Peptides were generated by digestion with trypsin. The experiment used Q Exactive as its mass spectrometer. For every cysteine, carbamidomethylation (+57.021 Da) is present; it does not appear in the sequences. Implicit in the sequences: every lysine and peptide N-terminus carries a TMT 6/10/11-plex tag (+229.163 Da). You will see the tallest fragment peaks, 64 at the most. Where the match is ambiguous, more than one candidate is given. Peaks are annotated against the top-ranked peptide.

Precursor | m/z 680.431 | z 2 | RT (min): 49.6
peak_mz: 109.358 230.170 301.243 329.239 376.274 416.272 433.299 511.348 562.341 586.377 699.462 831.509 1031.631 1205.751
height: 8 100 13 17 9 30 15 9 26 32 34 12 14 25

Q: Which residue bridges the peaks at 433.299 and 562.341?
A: They sit 129.042 apart, and that matches glutamate (E) (residue mass 129.043).

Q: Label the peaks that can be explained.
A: 376.274: y1+ | 433.299: y2+ | 562.341: y3+ | 831.509: y6+ | 1031.631: y8+ | 329.239: b1+ | 416.272: b2+ | 586.377: b4+ | 699.462: b5+ | 511.348: b3-H2O+ | 301.243: a1+ | 230.170: whole tag

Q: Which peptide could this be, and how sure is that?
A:
1. VSLGLVEGK, probability 99%

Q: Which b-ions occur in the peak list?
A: b1, b2, b4 and b5.

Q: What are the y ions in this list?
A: y1, y2, y3, y6 and y8.

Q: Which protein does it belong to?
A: Complement C3 (c3a.2, Q3MU74), residues 1580 to 1588 (not unique: other genes encoding it, 1).